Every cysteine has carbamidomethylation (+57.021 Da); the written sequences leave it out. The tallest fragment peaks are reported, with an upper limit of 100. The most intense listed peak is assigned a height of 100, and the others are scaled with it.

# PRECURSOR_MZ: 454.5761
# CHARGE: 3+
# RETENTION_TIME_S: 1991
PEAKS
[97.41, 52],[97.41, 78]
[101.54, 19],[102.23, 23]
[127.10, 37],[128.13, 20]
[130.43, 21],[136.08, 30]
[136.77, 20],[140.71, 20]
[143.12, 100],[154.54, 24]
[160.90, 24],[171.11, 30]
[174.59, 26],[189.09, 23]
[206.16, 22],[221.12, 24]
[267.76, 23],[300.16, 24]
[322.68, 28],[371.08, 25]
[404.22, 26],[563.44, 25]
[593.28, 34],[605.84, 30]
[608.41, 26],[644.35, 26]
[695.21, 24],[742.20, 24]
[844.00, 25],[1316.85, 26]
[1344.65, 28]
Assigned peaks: 593.28 -> y5, 171.11 -> b2 +AV, 143.12 -> a2
Ranked matches: {"AVLGLVSESETEK": "tentative"}
Neutral mass: 1360.706 Da

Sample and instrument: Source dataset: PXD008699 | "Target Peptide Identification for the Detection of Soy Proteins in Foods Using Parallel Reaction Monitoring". The sample under study is from Glycine max. Sample details: material: seed (soy ingredient); extract: Tris-HCl urea DTT PVPP buffer, tryptic digest. Digest: trypsin. The mass spectrometer used was Q Exactive, with HCD as the fragmentation method.